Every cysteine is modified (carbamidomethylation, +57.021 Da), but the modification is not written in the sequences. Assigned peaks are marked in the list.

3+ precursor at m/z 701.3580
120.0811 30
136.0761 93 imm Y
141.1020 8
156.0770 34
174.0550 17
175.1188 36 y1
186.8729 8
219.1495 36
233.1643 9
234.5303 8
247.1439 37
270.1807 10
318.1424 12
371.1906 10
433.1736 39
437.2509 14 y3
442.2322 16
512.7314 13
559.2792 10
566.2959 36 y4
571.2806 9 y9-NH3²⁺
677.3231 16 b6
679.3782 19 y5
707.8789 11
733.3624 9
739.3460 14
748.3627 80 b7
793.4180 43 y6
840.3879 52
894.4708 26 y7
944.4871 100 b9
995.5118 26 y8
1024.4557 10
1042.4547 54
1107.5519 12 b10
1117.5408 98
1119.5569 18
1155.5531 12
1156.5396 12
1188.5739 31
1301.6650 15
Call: [Gln->pyro-Glu]-QLESVHAPVYTTNLEYVR (0.99)
Mass error: +2.0 ppm; Bonds covered: 10 of 17; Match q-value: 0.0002; From protein: Sulfhydryl oxidase (LOC113493962, A0A7E5VHU5); Protein's organism: Trichoplusia ni; Precursor neutral mass: 2101.052 Da

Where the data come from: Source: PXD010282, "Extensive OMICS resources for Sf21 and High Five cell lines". The study's record names Spodoptera frugiperda and Trichoplusia ni. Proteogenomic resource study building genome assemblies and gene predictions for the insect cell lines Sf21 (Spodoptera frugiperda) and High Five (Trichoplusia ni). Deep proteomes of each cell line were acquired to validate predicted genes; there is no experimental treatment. The peptides come from proteins digested with trypsin. These are deconvoluted peaks, so an ion of higher charge, the precursor included, can appear at its 1+ m/z.